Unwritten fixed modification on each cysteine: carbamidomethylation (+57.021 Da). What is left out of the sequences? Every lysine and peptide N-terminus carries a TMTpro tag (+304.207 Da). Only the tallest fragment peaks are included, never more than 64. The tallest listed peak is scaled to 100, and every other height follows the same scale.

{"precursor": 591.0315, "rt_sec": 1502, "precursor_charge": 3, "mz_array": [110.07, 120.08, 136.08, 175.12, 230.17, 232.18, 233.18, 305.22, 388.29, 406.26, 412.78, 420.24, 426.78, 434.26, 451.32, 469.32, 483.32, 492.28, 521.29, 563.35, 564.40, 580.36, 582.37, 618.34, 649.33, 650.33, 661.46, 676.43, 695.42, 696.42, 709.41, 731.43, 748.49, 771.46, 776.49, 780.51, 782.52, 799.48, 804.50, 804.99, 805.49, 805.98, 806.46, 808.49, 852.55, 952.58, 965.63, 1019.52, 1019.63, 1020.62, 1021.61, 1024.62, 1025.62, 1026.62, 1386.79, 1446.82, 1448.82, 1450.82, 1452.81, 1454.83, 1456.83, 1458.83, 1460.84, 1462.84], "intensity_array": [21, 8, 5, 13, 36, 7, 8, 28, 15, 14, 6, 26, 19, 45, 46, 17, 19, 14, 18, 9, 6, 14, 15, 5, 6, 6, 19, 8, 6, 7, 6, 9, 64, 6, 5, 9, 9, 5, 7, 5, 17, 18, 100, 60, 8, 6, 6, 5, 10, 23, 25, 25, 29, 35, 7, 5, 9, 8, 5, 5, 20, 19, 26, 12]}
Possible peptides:
1) DKIPEEK (0.99)
Modified residues: only the fixed ones
Molecular formula: C61[13C]21H138N12[15N]6O23
Calculated monoisotopic mass: 1770.0709 Da
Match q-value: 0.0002
Source protein: Microtubule-associated protein 1A (MAP1A, P78559)
Protein positions: 1447-1453
Precursor neutral mass: 1770.073 Da
Order taken from the database: none
Peaks accounted for: y1 (451.32), y2 (580.36), y3 (709.41), y4 (806.46), y6^2+ (676.43), b1 (420.24), b2 (852.55), b2^2+ (426.78), b3 (965.63), b3^2+ (483.32), intact tag (305.22)

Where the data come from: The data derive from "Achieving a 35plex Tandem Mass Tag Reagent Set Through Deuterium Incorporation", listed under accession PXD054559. Sample source (organism): Homo sapiens. Experimental condition: material: cells. The protease used was trypsin. Ion dissociation was performed by HCD.